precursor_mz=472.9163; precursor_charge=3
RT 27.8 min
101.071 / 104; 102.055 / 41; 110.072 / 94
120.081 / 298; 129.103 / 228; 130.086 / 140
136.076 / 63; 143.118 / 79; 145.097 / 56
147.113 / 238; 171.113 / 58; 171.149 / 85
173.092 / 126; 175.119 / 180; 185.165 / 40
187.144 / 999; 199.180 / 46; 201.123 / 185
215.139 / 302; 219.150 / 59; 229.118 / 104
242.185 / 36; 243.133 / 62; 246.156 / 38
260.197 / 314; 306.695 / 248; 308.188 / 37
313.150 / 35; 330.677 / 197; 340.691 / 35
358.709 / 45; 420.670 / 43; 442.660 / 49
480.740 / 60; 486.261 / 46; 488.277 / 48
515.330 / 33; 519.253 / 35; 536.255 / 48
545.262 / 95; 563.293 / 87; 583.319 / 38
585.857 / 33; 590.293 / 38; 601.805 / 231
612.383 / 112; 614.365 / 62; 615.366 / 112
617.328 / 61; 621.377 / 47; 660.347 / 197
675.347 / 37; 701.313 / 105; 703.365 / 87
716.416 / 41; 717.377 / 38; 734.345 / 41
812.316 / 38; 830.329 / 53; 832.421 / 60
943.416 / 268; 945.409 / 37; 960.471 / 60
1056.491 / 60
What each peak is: 147.113 = y1, 260.197 = y2, 832.421 = y7, 960.471 = y8, 480.740 = y8^2+, 545.262 = y9^2+, 601.805 = y10^2+, 215.139 = b2, 129.103 = y1-18, 130.086 = y1-17, 242.185 = y2-18, 536.255 = y9-18^2+, 187.144 = a2, 101.071 = imm(Q), 102.055 = imm(E)
Sequence: TLLEQEGRDDLK
ID confidence: 0.99
Modifications: none
Calculated monoisotopic mass: 1415.7256 Da
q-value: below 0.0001
Taxon: Frankia alni
Order taken from the database: T1-L2, E6-D10

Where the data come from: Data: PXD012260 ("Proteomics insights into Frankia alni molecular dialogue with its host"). In terms of species, the sample is from Frankia alni ACN14a. Recorded for this sample: strain: ACN14a. Proteins were subjected to digestion with trypsin. Measurements were performed with Q Exactive as the instrument.